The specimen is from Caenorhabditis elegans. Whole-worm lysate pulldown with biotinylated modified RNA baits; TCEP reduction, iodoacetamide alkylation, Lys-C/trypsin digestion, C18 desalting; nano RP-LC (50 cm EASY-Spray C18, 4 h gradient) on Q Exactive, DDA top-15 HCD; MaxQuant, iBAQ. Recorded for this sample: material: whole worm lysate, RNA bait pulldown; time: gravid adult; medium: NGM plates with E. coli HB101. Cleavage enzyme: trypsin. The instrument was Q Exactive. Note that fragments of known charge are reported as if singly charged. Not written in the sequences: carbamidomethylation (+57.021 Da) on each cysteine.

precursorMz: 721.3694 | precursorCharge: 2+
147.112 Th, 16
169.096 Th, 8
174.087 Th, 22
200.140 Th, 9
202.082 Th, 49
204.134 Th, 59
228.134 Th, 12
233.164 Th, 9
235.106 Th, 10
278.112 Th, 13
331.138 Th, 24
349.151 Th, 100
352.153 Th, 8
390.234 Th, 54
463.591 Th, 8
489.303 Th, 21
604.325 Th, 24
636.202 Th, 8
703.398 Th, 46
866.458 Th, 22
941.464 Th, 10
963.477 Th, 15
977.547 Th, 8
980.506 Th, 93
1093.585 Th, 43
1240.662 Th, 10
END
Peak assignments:
mz,ion
147.112,y1
204.134,y2
390.234,y4
489.303,y5
604.325,y6
703.398,y7
866.458,y8
980.506,y9
1093.585,y10
1240.662,y11
202.082,b2
349.151,b3
963.477,y9-NH3
331.138,b3-H2O
174.087,a2
200.140,LN-CO internal
228.134,LN internal
235.106,SF internal
278.112,NY internal
Leading candidate: NSFLNYVDVSVGK
Probability correct: 99%
PTMs: none
Calculated mass: 1440.7249 Da
Mass error: -0.4 ppm
Source protein: WD repeat-containing protein 46 (wdr-46, Q19873)
Protein positions: 269-281
Residues whose order the peaks leave open: N1-S2, S10-V11